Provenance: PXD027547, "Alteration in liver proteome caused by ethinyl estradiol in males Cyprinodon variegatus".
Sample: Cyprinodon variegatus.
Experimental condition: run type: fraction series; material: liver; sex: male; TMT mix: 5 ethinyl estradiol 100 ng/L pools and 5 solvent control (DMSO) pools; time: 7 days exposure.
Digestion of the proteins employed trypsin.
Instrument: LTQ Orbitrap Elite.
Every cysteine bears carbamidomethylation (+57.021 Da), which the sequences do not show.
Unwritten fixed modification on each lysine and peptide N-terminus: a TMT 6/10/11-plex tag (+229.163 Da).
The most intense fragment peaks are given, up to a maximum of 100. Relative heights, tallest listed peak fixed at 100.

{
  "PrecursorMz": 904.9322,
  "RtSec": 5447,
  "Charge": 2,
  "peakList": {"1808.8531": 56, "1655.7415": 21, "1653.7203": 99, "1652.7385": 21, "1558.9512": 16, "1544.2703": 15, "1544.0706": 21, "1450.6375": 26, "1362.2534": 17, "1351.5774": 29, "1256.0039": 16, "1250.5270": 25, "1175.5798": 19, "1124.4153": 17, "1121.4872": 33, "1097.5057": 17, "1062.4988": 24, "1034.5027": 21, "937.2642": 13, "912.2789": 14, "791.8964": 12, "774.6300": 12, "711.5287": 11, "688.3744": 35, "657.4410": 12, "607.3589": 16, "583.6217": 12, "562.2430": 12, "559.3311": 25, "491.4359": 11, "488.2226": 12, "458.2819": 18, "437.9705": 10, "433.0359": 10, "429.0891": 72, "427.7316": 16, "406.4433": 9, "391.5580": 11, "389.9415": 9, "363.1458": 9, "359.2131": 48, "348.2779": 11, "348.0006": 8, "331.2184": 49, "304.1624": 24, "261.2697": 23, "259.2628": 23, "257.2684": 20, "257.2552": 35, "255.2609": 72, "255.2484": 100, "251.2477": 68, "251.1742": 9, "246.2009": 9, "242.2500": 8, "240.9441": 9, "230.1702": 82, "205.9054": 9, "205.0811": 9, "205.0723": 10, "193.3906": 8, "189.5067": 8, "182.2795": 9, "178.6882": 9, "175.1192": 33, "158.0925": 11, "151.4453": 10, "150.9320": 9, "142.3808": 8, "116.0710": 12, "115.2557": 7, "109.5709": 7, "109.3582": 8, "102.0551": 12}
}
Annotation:
- y1 +R, 175.1192
- y2 +E, 304.1624
- y10, 1121.4872
- y11 +E, 1250.5270
- y12 +T, 1351.5774
- y13 +V, 1450.6375
- b1 +E, 359.2131
- b2 +V, 458.2819
- b3 +T, 559.3311
- b4 +E, 688.3744
- b8, 1062.4988
- b9 +L, 1175.5798
- y1-NH3, 158.0925
- a1, 331.2184
- a8, 1034.5027
- precursor, 1808.8531
- imm(E), 102.0551
- whole tag, 230.1702
Likeliest peptide: EVTEMGGELSNEER
Confidence: 99%
Close rivals: none in contention
Mods: only the fixed ones
Explained intensity: 35%
Bond coverage: 8 of 13
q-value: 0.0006
Stretches of unproven order: M5-E8, S10-E12